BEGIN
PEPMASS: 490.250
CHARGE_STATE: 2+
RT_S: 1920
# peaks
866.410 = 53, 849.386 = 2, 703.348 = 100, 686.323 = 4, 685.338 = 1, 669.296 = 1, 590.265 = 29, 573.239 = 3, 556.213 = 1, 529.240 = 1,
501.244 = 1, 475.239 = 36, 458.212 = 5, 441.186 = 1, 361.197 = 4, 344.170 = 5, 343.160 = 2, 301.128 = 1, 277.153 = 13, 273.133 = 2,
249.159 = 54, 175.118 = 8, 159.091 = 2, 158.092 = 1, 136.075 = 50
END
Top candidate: IYLDNWR 99%
Molecular formula: C46H66N12O12
Theoretical neutral mass: 978.4923 Da
Intensity explained: 99%
Cleavages seen: 6 of 6
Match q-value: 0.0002
Fragment assignments:
175.118 → y1
361.197 → y2
475.239 → y3
590.265 → y4
703.348 → y5
866.410 → y6
277.153 → b2
158.092 → y1-17
344.170 → y2-17
458.212 → y3-17
573.239 → y4-17
685.338 → y5-18
686.323 → y5-17
849.386 → y6-17
249.159 → a2
273.133 → int. NW-28
301.128 → int. NW
343.160 → int. LDN
529.240 → int. LDNW
136.075 → imm. Y
159.091 → imm. W

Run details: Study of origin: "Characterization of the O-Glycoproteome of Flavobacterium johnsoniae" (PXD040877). Species sampled: Flavobacterium johnsoniae UW101. Experimental condition: strain: UW101; material: soluble fraction; extract: SDS-PAGE gel bands, trypsin digest. The proteins were cleaved with trypsin. Acquisition was done on Orbitrap Fusion Lumos.